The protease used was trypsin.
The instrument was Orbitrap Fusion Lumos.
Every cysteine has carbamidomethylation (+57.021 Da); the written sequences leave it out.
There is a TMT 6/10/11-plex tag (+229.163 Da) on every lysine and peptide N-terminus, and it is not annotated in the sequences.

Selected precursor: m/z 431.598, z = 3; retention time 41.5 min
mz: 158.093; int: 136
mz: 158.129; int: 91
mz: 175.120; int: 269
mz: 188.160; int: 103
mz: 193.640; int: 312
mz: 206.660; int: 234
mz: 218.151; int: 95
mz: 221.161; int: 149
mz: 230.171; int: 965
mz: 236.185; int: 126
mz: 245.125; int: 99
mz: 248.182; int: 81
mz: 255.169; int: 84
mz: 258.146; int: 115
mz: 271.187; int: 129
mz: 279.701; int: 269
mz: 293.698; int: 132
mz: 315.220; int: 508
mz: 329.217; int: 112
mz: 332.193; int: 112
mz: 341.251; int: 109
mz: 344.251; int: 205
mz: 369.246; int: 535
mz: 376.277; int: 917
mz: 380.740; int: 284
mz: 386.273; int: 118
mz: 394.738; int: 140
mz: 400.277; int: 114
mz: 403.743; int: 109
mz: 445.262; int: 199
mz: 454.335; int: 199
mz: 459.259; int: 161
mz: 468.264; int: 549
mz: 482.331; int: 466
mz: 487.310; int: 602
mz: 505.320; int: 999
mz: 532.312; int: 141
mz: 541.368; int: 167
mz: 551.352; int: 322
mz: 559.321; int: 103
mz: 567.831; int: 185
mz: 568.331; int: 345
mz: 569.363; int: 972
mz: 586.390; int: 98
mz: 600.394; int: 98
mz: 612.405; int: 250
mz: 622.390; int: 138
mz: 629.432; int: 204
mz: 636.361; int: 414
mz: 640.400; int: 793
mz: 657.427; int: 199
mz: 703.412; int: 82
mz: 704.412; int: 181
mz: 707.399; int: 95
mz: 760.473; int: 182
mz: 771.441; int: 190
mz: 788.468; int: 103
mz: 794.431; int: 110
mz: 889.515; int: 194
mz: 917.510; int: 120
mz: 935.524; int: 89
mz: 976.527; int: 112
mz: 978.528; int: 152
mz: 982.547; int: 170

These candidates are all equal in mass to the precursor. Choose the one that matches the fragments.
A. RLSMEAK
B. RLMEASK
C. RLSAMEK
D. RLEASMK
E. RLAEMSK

C.

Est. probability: 0.99
Fragment matches: [(193.640, "b1²⁺"), (230.171, "whole tag"), (293.698, "b3²⁺"), (329.217, "b4²⁺"), (376.277, "y1"), (386.273, "b1"), (394.738, "b5²⁺"), (459.259, "b6²⁺"), (482.331, "b2-NH3"), (487.310, "y2-H2O"), (505.320, "y2"), (569.363, "b3-NH3"), (586.390, "b3"), (629.432, "a4"), (636.361, "y3"), (640.400, "b4-NH3"), (657.427, "b4"), (707.399, "y4"), (760.473, "a5"), (771.441, "b5-NH3"), (788.468, "b5"), (794.431, "y5"), (889.515, "a6"), (917.510, "b6")]